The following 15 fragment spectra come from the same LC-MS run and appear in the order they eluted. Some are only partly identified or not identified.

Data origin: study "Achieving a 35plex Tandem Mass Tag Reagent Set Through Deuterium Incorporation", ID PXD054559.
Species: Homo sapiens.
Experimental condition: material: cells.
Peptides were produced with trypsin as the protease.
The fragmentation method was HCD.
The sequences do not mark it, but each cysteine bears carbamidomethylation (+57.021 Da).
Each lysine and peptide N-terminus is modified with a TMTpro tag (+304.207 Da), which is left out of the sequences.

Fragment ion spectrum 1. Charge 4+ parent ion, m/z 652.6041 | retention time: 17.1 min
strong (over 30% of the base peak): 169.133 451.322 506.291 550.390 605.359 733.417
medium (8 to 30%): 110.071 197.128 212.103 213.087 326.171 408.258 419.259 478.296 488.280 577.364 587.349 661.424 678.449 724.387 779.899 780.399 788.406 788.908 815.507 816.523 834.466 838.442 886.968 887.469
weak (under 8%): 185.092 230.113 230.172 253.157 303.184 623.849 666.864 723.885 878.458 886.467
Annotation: y1 +K at 451.32, y2 +V at 550.39, y3 +Q at 678.45, y4 +H at 815.51, y4++ at 408.26, y9++ at 666.86, y10++ +N at 723.89, y11++ +E at 788.41, y13++ +PV at 886.47, b1 +N at 419.26, b2 +S at 506.29, b3 +V at 605.36, b4 +Q at 733.42, b5 +T at 834.47, y3-NH3 at 661.42, y11-NH3++ at 779.90, b2-H2O at 488.28, b3-H2O at 587.35, a2 at 478.30, a3 at 577.36, PV-CO internal at 169.13, PV internal at 197.13, QT-H2O internal at 212.10, QT internal at 230.11, PVE internal at 326.17, imm H at 110.07, y10++ isotope at 724.39, y11-NH3++ isotope at 780.40, y11++ isotope at 788.91, y13++ isotope at 886.97, y13++ 2nd isotope at 887.47
Putative peptide: NSVQTPVENSTNSQHQVK at M+2 - confident, 99%

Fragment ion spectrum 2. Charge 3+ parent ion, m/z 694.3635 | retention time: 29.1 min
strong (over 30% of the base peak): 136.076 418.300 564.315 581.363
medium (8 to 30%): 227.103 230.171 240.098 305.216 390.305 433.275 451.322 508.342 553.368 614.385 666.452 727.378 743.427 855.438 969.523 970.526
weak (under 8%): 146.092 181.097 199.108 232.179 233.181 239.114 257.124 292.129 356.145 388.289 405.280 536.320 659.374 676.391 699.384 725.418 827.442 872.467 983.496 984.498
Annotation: y1 +K at 451.32, y2 +Y at 614.39, y3 +E at 743.43, y4 +E at 872.47, y5 +P at 969.52, b1 +Q at 433.28, b2 +M at 564.32, b3 +Y at 727.38, b4 +Q at 855.44, b5 +Q at 983.50, y3-H2O at 725.42, a1 at 405.28, a2 at 536.32, a3 at 699.38, a4 at 827.44, PEE internal at 356.15, imm Y at 136.08, cleaved tag at 305.22, y5 isotope at 970.53, b5 isotope at 984.50
Putative peptide: QMYQQQPEEYK at M+1 - confident, 99%

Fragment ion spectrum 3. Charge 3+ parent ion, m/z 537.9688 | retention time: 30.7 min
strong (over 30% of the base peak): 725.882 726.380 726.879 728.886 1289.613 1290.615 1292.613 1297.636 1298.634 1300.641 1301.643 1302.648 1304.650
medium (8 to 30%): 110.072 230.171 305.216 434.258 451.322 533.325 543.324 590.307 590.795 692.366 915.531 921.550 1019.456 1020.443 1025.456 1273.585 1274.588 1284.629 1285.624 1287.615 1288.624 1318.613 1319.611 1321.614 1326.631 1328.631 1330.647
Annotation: none made
Putative peptide: no peptide assigned

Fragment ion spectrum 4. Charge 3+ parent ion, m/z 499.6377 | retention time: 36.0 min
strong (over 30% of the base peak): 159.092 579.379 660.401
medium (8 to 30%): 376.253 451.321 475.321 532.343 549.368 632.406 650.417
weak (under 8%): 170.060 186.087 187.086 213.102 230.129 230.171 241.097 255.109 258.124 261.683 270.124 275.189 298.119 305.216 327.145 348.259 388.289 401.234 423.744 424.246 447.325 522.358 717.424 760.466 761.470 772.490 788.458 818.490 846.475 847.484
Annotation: y1 +K at 451.32, y2 +A at 522.36, y2++ at 261.68, y3 +G at 579.38, y4 +A at 650.42, b1 +A at 376.25, b2 +V at 475.32, b3 +G at 532.34, b4 +Q at 660.40, b5 +W at 846.48, y4-H2O at 632.41, a1 at 348.26, a2 at 447.33, a5 at 818.49, GQ internal at 186.09, WA-CO internal at 230.13, WA internal at 258.12, imm W at 159.09, cleaved tag at 305.22, b5 isotope at 847.48
Putative peptide: AVGQWAGAK at M+1 - confident, 99%

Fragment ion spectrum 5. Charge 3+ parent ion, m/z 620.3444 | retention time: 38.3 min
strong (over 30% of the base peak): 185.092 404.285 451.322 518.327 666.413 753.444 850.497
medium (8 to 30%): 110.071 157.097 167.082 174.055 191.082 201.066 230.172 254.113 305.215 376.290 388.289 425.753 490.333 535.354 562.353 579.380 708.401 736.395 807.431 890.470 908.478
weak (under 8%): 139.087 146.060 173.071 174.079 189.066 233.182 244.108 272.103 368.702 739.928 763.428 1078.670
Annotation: y1 +K at 451.32, y2 +Q at 579.38, y3 +S at 666.41, y4 +S at 753.44, y5 +P at 850.50, y5++ at 425.75, b1 +V at 404.29, b2 +N at 518.33, b3 +W(diox) at 736.40, b4 +A at 807.43, b5 +T at 908.48, y2-NH3 at 562.35, b5-H2O at 890.47, a1 at 376.29, a2 at 490.33, a3 at 708.40, PS-CO internal at 157.10, PS-H2O internal at 167.08, PS internal at 185.09, cleaved tag at 305.22
Putative peptide: VNW(diox)ATTPSSQK - probable, 90%

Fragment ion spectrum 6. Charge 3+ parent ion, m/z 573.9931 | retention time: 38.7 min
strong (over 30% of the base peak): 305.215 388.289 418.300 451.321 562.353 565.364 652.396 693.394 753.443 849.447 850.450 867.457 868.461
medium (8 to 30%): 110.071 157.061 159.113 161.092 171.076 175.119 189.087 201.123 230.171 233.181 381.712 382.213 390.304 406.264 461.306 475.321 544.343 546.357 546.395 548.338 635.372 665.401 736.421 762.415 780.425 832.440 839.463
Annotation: y1 +K at 451.32, y2 +N at 565.36, y3 +S at 652.40, y4 +T at 753.44, b1 +I at 418.30, b2 +G at 475.32, b3 +S at 562.35, b4 +M at 693.39, b5 +S at 780.43, b6 +S at 867.46, y2-NH3 at 548.34, y3-NH3 at 635.37, y4-NH3 at 736.42, b3-H2O at 544.34, b5-H2O at 762.42, b6-H2O at 849.45, a1 at 390.30, a4 at 665.40, a6 at 839.46, TS-CO internal at 161.09, TS-H2O internal at 171.08, TS internal at 189.09, VT internal at 201.12, cleaved tag at 305.22, b6-H2O isotope at 850.45, b6 isotope at 868.46
Putative peptide: IGSMSSVTSNK at M+1 - confident, 99%

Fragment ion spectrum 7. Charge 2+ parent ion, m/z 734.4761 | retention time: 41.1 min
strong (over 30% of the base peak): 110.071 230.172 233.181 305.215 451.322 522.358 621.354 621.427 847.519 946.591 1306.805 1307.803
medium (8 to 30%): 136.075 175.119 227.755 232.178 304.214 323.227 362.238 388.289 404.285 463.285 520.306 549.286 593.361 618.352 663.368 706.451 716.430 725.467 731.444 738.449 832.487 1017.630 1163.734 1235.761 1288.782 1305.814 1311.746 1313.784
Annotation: y1 +K at 451.32, y2 +A at 522.36, y3 +V at 621.43, b1 +G at 362.24, b2 +T at 463.29, b3 +G at 520.31, b4 +T at 621.35, b6 +II at 847.52, b7 +V at 946.59, b8 +A at 1017.63, b5-H2O at 716.43, a4 at 593.36, precursor-H2O++ at 725.47, cleaved tag at 305.22
Putative peptide: GTGTIIVAK - confident, 99%

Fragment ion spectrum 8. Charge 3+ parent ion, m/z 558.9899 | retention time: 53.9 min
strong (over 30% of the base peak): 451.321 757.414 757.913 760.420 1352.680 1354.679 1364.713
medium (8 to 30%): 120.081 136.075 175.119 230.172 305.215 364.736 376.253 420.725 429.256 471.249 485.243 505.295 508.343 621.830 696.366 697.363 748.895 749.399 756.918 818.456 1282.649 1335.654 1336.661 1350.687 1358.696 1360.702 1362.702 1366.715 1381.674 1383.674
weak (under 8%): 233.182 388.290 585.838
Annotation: y1 +K at 451.32, y5++ at 429.26, y8++ +VVD at 585.84, b1 +A at 376.25, b2 +E at 505.30, b5 +VVD at 818.46, cleaved tag at 305.22
Putative peptide: AEVVDEIAAK + a sodium ion in place of a proton (+21.982 Da) (site open) - unlikely, 35% or anything else - likely, 65%

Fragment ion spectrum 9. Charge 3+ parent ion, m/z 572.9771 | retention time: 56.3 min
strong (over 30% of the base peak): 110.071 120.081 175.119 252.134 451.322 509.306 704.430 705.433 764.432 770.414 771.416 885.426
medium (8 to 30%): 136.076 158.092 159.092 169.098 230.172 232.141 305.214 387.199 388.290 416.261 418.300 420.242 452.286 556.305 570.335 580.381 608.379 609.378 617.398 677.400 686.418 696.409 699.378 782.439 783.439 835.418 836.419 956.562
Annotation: y1 +R at 175.12, y2 +G at 232.14, y4 +AL at 416.26, b1 +F at 452.29, b2 +G at 509.31, b3 +V at 608.38, b5 +SS at 782.44, y1-NH3 at 158.09, y6-CH4SO at 570.34, y7-CH4SO at 699.38, y8-CH4SO at 770.41, b4-H2O at 677.40, b5-H2O at 764.43, a3 at 580.38, imm F at 120.08, cleaved tag at 305.21, b3 isotope at 609.38, y8-CH4SO isotope at 771.42, b5 isotope at 783.44
Putative peptide: FGVSSVAEAM(ox)ALGR at M+2 - confident, 99%

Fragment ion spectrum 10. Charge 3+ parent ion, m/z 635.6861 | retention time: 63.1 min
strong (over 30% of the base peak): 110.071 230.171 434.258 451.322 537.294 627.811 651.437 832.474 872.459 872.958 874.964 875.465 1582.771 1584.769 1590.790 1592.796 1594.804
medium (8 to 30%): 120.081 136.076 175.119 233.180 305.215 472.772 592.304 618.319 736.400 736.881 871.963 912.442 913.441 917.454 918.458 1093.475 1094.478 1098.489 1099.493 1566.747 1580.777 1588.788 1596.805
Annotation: y1 +K at 451.32, y3 +SL at 651.44, y7++ at 537.29, y11++ at 736.40, b1 +E at 434.26, b5 at 832.47, cleaved tag at 305.22
Putative peptide: ELGLDEGVDSLK, carrying a sodium ion in place of a proton (+21.982 Da) at an undetermined site - unlikely, 30% or anything else - likely, 70%

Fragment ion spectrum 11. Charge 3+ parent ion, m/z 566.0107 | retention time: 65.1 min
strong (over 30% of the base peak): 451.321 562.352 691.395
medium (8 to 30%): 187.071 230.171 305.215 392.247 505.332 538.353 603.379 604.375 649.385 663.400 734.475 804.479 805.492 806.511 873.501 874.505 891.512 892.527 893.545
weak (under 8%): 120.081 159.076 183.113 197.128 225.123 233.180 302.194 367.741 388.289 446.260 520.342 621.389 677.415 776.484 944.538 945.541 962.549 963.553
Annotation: y1 +K at 451.32, y2 +S at 538.35, y3 +T(-h2o) at 621.39, y4 +L at 734.48, y4++ at 367.74, b1 +S at 392.25, b2 +L at 505.33, b3 +G at 562.35, b4 +E at 691.40, b5 +I at 804.48, b6 +S at 891.51, b7 +A at 962.55, y2-H2O at 520.34, y3-H2O at 603.38, y3-H2O++ at 302.19, b6-H2O at 873.50, b7-H2O at 944.54, a4 at 663.40, a5 at 776.48, SA internal at 159.08, GE internal at 187.07, LT(-h2o) internal at 197.13, cleaved tag at 305.22, b7-H2O isotope at 945.54
Putative peptide: SLGEISALT(-h2o)SK - probable, 85% or anything else - unlikely, 15%

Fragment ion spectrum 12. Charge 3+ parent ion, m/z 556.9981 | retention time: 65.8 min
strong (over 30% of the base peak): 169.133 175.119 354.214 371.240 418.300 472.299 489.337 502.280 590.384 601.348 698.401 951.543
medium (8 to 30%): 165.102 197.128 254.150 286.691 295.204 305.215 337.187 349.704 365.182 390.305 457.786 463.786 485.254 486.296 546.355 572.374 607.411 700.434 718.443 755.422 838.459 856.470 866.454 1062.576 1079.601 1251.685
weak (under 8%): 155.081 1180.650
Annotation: y1 +R at 175.12, y3 +PV at 371.24, y4 +M at 502.28, y5 +V at 601.35, y6 +P at 698.40, y6++ at 349.70, y7 +G at 755.42, y8 +T(-h2o) at 838.46, y9 +L at 951.54, y10 +Q at 1079.60, y11 +T at 1180.65, y12 +A at 1251.69, b1 +L at 418.30, b2 +A at 489.34, b3 +T at 590.38, b4 +Q at 718.44, y3-NH3 at 354.21, y4-NH3 at 485.25, y10-NH3 at 1062.58, b3-H2O at 572.37, b4-H2O at 700.43, a1 at 390.31, GP internal at 155.08, LT(-h2o)-CO internal at 169.13, LT(-h2o) internal at 197.13, LT(-h2o)G internal at 254.15, T(-h2o)GPV internal at 337.19, cleaved tag at 305.22
Putative peptide: LATQLT(-h2o)GPVMPVR - likely, 80% or anything else - unlikely, 20%

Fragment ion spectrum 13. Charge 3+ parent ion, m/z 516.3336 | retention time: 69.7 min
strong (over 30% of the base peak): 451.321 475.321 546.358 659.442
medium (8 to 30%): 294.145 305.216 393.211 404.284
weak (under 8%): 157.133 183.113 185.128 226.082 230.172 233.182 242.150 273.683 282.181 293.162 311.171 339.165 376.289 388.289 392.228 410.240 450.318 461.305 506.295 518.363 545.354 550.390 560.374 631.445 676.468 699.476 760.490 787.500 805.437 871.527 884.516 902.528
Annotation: y1 +K at 451.32, y2 +V at 550.39, y4 +N(-nh3)L at 760.49, b1 +V at 404.28, b2 +A at 475.32, b3 +A at 546.36, b4 +L at 659.44, b5 +Q at 787.50, b6 +N(-nh3) at 884.52, y5-NH3 at 871.53, a1 at 376.29, a3 at 518.36, a4 at 631.45, AL-CO internal at 157.13, AL internal at 185.13, QN(-nh3) internal at 226.08, LQ internal at 242.15, LQN(-nh3) internal at 339.17, cleaved tag at 305.22
Putative peptide: VAALQN(-nh3)LVK - likely, 75% or anything else - unlikely, 25%

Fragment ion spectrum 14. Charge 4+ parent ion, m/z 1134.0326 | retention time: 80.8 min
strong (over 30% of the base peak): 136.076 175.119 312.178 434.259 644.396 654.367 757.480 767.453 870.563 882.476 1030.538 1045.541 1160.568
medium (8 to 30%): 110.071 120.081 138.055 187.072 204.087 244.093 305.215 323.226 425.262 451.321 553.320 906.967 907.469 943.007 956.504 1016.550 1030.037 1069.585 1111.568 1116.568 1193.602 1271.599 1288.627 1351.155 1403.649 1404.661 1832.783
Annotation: y1 +R at 175.12, y2 +H at 312.18, y3 +L at 425.26, y4 +Q at 553.32, y5 +T at 654.37, y6 +I at 767.45, y7 +D at 882.48, y8 +Y at 1045.54, y9 +D at 1160.57, y10 +Q at 1288.63, y11 +D at 1403.65, b1 +E at 434.26, b3 +PL at 644.40, b4 +L at 757.48, b5 +L at 870.56, b13++ at 906.97, b14++ +V at 956.50, b15++ +F at 1030.04, b16++ +Y at 1111.57, y10-NH3 at 1271.60, GE internal at 187.07, DQ internal at 244.09, imm H at 110.07, imm F at 120.08, imm Y at 136.08, cleaved tag at 305.22, b13++ isotope at 907.47, b15++ isotope at 1030.54, y11 isotope at 1404.66
Putative peptide: EPLLLPEDDTRDNVFYYGEEGGGEEDQDYDITQLHR at M+1 - confident, 99%

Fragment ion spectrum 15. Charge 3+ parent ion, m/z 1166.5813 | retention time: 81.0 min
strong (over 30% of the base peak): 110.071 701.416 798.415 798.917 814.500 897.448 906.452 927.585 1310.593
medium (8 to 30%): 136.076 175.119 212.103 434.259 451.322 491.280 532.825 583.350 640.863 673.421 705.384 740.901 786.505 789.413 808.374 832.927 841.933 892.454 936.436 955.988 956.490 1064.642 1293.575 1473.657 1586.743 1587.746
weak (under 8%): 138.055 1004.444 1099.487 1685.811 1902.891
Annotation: y1 +R at 175.12, y6 at 808.37, y7 +Q at 936.44, y10 +PNY at 1310.59, y11 +Y at 1473.66, y12 +L at 1586.74, y13 +V at 1685.81, b1 +E at 434.26, b2 +G at 491.28, b4 +PI at 701.42, b5 +I at 814.50, b6 +I at 927.59, b7 +H at 1064.64, b7++ at 532.83, b8++ +T at 583.35, b9++ +D at 640.86, b10++ +E at 705.38, b11++ +A at 740.90, b12++ +D at 798.42, b13++ +S at 841.93, b14++ +E at 906.45, b15++ +V at 955.99, y10-NH3 at 1293.58, b12-H2O++ at 789.41, b13-H2O++ at 832.93, b14-H2O++ at 897.45, a4 at 673.42, a5 at 786.51, PN internal at 212.10, imm H at 110.07, imm Y at 136.08, b12++ isotope at 798.92, b15++ isotope at 956.49, y12 isotope at 1587.75
Putative peptide: EGPIIIHTDEADSEVLYPNYQSCWSLR at M+1 - confident, 99%